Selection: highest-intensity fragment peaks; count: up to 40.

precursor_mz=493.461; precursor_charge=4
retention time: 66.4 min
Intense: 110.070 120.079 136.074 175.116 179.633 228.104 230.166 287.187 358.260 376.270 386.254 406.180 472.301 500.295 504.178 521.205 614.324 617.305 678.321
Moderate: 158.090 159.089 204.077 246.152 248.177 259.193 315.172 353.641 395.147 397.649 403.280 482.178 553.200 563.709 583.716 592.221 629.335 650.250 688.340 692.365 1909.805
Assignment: (+229.16)-GVNEDTYSGFLDC(+57.02)AR, carrying a calcium ion in place of two protons (+37.947 Da) at an undetermined site - highly likely
Protein: Mitochondrial glutamate carrier 1 (Slc25a22, Q9D6M3)
Position in protein: 259-273
Species: Mus musculus
Observed mass: 1969.815 Da
Annotated peaks:
y1+ 175.116
y2+ 246.152
y3+ 406.180
y8++ 482.178
y9++ 563.709
b1+ 287.187
b2+ 386.254
b3+ 500.295
b4+ 629.335
y1-NH3+ 158.090
a1+ 259.193
a2+ 358.260
a3+ 472.301
imm. F 120.079
imm. Y 136.074
whole tag 230.166

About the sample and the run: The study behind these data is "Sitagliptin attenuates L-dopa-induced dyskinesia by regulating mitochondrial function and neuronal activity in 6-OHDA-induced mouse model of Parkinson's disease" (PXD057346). The biological material was derived from Mus musculus. Sample conditions: run type: fraction series; material: striatum; mixed conditions: vehicle + L-dopa and sitagliptin + L-dopa; fraction: fraction 09. The proteins underwent trypsin digestion. Acquisition details: instrument Orbitrap Exploris 240, fragmentation HCD.